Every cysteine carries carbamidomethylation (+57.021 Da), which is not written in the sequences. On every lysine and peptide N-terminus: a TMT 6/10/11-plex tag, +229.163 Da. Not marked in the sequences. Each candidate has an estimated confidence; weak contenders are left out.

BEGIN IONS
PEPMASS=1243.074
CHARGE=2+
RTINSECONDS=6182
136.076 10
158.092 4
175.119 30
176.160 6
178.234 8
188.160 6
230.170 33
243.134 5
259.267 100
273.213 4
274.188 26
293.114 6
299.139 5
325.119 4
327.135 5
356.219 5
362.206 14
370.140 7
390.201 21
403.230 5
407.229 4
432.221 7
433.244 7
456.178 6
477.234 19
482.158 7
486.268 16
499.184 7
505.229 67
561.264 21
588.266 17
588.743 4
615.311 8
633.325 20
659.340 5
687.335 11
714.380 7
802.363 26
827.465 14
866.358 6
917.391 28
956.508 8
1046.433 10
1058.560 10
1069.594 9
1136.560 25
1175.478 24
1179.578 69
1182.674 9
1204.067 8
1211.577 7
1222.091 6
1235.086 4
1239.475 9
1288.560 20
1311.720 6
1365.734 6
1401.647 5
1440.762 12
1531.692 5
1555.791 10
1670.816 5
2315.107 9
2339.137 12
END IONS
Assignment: CDM(+15.99)VDDEELLELVEM(+15.99)EVR (probable, 90%)
Modifications: oxidation on M3 and oxidation on M15
Theoretical neutral mass: 2484.1273 Da
Matched intensity: 54%
Cleavages seen: 7 of 17
Organism: Bacillus subtilis
Observed mass: 2484.133 Da
Fragment assignments: 505.229 (b2); 230.170 (tag ion); 175.119 (y1); 917.391 (b6-CH4SO); 802.363 (b5-CH4SO); 274.188 (y2); 1175.478 (b8-CH4SO); 390.201 (b1); 1288.560 (b9-CH4SO); 477.234 (a2); 588.266 (b3-CH4SO); 486.268 (y4-CH4SO); 362.206 (a1); 827.465 (y7-CH4SO); 1440.762 (y12-CH4SO); 687.335 (b4-CH4SO); 1555.791 (y13-CH4SO); 1046.433 (b7-CH4SO); 1239.475 (b8); 1069.594 (y9-CH4SO); 1182.674 (y10-CH4SO); 615.311 (y5-CH4SO); 956.508 (y8-CH4SO); 714.380 (y6-CH4SO); 1311.720 (y11-CH4SO); 866.358 (b5); 1401.647 (b10-CH4SO); 1670.816 (y14-CH4SO); 403.230 (y3); 356.219 (internal ELL); 158.092 (y1-NH3)

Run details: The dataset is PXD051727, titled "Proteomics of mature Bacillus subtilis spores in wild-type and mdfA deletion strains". Source species: Bacillus subtilis PY79. Sample conditions: strain: PY79; material: mature spores; extract: high pH reversed-phase peptide fraction; fraction: 1. The proteins were cleaved with trypsin. The data come from Orbitrap Fusion.